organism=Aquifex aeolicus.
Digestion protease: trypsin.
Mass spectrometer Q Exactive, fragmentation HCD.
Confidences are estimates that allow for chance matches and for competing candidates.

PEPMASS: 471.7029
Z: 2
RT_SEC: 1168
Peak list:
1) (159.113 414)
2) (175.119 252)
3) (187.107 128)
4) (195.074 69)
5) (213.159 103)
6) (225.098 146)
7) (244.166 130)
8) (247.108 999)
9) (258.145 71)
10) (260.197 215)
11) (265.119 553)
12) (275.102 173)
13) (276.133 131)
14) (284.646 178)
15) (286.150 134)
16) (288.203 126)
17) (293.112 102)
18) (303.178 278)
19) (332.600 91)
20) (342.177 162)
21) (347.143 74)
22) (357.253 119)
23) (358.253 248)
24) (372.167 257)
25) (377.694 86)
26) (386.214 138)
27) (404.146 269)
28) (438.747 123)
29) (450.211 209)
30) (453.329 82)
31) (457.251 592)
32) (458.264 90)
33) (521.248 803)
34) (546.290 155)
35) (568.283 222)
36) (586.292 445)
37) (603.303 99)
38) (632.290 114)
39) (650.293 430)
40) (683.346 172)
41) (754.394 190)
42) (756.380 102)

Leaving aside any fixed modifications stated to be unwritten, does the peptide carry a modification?
Yes, this peptide carries oxidation on M5.

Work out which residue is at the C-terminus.
Residue: arginine (R).

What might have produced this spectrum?
EYEAM(+15.99)QR [near certain]

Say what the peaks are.
175.12 = y1, 265.12 = a2, 275.10 = b2-H2O, 286.15 = y2-NH3, 293.11 = b2, 303.18 = y2, 386.21 = y3-CH4SO, 404.15 = b3-H2O, 450.21 = y3, 457.25 = y4-CH4SO, 521.25 = y4, 586.29 = y5-CH4SO, 650.29 = y5

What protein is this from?
Large ribosomal subunit protein bL19 (rplS, O67767), residues 121 to 127.

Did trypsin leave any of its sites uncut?
Count: 0.